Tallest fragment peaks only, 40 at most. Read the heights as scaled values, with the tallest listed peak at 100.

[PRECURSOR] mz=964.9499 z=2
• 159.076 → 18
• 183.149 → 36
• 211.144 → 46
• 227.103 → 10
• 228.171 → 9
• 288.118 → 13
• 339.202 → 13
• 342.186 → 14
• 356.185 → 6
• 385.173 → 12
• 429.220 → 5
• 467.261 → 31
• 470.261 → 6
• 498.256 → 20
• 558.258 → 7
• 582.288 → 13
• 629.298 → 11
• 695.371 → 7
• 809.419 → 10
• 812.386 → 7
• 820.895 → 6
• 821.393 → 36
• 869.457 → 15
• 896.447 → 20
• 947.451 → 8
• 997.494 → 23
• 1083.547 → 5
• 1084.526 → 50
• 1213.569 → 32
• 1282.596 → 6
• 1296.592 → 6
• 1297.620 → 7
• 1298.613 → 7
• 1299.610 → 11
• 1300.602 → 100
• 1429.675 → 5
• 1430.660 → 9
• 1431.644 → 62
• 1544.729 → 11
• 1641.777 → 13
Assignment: TGEPLMSESTSNIDQGPR[Label:13C(6)15N(4)]
Est. probability: 99%
Calculated mass: 1927.8821 Da
Error: +1.6 ppm
Matched intensity: 87%
Backbone bonds with an ion: 14 of 17
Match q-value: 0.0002
From protein: Bromodomain adjacent to zinc finger domain protein 1A (BAZ1A, Q9NRL2)
Location: 859-876
Protein's organism: Homo sapiens
Precursor neutral mass: 1927.885 Da
Fragment annotation:
159.076 b2
183.149 PL-CO internal
211.144 PL internal
227.103 EP internal
288.118 b3
339.202 y3
342.186 PLM internal
385.173 b4
429.220 PLMS internal
467.261 y4
470.261 a5
498.256 b5
558.258 PLMSE internal
582.288 y5
629.298 b6
695.371 y6
809.419 y7
812.386 y15-H2O^2
821.393 y15^2
896.447 y8
997.494 y9
1084.526 y10
1213.569 y11
1282.596 y12-H2O
1300.602 y12
1431.644 y13
1544.729 y14
1641.777 y15

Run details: The sample comes from Homo sapiens. Sample details: strain: HAP1; material: cells; dose: 5 µM; time: 4 hours; extract: diGly (ubiquitin remnant) peptide enrichment. The proteins underwent trypsin digestion. The instrument was Q Exactive Plus, and the fragmentation method was HCD.